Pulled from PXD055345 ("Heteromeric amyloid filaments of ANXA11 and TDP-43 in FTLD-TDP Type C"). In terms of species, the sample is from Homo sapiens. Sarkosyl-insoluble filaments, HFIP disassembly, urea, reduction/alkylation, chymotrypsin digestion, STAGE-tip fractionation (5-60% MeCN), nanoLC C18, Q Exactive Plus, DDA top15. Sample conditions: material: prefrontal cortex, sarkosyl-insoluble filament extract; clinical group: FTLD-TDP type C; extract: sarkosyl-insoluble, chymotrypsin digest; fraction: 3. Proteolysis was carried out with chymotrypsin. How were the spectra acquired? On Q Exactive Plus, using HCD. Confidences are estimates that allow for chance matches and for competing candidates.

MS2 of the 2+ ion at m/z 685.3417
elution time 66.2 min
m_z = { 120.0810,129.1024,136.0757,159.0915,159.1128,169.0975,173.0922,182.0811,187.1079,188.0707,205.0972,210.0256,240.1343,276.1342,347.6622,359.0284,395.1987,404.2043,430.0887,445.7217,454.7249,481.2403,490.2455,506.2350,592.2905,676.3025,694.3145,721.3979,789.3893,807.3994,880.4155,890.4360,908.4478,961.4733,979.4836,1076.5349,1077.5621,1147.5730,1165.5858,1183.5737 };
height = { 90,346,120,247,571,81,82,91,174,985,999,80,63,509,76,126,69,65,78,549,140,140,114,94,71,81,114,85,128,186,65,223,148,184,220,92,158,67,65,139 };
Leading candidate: SVPAAEHSTITAW 0.90
Modifications: none
Elemental formula: C61H92N16O20
Monoisotopic mass: 1368.6674 Da
Mass error: +1.1 ppm
Neutral mass: 1368.669 Da
What each peak is: 159.0915 W immonium | 159.1128 a(2) | 169.0975 b(2)-H2O | 187.1079 b(2) | 205.0972 y(1) | 240.1343 int. PAA | 276.1342 y(2) | 506.2350 int. PAAEH | 592.2905 y(11) 2+ | 880.4155 b(9) | 1076.5349 b(11)-H2O | 1147.5730 b(12)-H2O | 1165.5858 b(12) | 1183.5737 y(11)